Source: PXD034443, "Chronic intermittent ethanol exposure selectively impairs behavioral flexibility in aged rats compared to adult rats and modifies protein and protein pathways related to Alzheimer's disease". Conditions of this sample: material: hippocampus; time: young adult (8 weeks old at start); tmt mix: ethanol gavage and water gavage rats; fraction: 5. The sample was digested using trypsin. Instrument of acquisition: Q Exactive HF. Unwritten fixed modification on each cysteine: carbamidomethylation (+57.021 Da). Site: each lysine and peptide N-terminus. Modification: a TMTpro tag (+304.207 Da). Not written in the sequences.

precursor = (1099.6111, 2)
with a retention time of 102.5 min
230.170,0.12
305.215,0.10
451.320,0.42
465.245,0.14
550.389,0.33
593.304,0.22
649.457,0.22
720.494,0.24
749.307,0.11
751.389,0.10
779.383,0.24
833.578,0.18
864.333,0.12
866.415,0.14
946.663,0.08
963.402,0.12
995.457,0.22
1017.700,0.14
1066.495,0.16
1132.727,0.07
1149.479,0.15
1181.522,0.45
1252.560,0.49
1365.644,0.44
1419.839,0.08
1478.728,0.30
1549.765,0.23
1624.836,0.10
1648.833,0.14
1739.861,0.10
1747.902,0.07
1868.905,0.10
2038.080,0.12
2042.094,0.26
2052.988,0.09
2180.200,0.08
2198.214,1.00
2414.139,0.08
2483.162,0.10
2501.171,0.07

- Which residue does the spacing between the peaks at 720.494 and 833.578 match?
  A difference of 113.084 is observed; it matches leucine or isoleucine (L/I), residue mass 113.084.

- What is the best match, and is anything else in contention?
  CQWSEADALLAVVK
ID confidence: 99%
Alternative assignments: none

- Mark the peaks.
  - cleaved tag, 305.215
- y1, 451.320
- b1, 465.245
- y2, 550.389
- b2, 593.304
- y3, 649.457
- y4, 720.494
- a3, 751.389
- b3, 779.383
- y5, 833.578
- b4, 866.415
- y6, 946.663
- b5, 995.457
- y7, 1017.700
- b6, 1066.495
- y8, 1132.727
- b7, 1181.522
- b8, 1252.560
- b9, 1365.644
- y11, 1419.839
- b10, 1478.728
- b11, 1549.765
- b12, 1648.833
- b13, 1747.902
- precursor, 2198.214

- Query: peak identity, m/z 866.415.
  The peak at m/z 866.415 comes from b4, that is, the first 4 residues (CQWS), charge 1+.

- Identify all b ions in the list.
  b1, b2, b3, b4, b5, b6, b7, b8, b9, b10, b11, b12 and b13.

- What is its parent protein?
  Scaffold attachment factor B1 (Safb, O88453), residues 303 to 316; it is shared, with other genes numbering 1.